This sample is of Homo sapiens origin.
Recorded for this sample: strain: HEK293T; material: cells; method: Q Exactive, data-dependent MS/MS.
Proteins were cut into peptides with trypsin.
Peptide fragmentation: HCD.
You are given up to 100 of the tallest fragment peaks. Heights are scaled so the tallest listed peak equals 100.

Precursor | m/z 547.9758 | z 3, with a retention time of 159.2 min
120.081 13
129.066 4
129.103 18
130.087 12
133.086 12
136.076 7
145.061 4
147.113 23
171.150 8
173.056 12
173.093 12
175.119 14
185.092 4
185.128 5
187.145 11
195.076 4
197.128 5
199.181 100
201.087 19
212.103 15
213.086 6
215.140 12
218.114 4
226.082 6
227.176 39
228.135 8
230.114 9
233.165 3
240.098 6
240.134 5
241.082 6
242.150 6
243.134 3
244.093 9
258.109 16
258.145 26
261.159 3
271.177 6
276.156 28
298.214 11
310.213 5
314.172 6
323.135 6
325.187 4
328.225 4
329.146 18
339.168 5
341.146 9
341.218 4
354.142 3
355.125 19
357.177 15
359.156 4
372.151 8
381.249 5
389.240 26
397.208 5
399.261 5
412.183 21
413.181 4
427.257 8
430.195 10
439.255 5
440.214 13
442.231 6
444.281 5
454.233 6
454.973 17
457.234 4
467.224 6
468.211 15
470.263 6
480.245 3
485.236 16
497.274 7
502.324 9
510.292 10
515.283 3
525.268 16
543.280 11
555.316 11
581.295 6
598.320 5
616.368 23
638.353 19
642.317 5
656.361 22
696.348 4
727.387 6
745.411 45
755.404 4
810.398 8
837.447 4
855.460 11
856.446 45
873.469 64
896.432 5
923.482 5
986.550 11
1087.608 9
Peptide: LIAEQTLQENLIEK, probability 99%
Mods: none | Molecular formula: C72H124N18O25 | Explained intensity: 69% | Bonds covered: 12 of 13 | Protein match: Telomere-associated protein RIF1 (RIF1, Q5UIP0)
Fragment ions: y1-18 at 129.10 | y1-17 at 130.09 | y1 at 147.11 | internal-AE-28 at 173.09 | internal-IA at 185.13 | internal-TL-28 at 187.15 | internal-TL-18 at 197.13 | a2 at 199.18 | internal-AE at 201.09 | internal-QT-18 at 212.10 | internal-TL at 215.14 | internal-EN-18 at 226.08 | b2 at 227.18 | internal-NL at 228.14 | internal-QT at 230.11 | internal-EQ-18 at 240.10 | internal-LQ at 242.15 | internal-IE at 243.13 | internal-EN at 244.09 | internal-EQ at 258.11 | y2-18 at 258.15 | y2 at 276.16 | b3 at 298.21 | internal-IAE at 314.17 | internal-AEQ at 329.15 | internal-ENL-18 at 339.17 | internal-EQT-18 at 341.15 | internal-NLI at 341.22 | internal-QEN-18 at 354.14 | internal-ENL at 357.18 | internal-EQT at 359.16 | internal-QEN at 372.15 | y3 at 389.24 | a4 at 399.26 | b4 at 427.26 | internal-AEQT at 430.20 | internal-IAEQ at 442.23 | internal-ENLI at 470.26 | internal-LQEN at 485.24 | y4 at 502.32 | b5 at 555.32 | y5 at 616.37 | b6-18 at 638.35 | b6 at 656.36 | y6 at 745.41 | y7-18 at 855.46 | y7-17 at 856.45 | y7 at 873.47 | y8 at 986.55 | y9 at 1087.61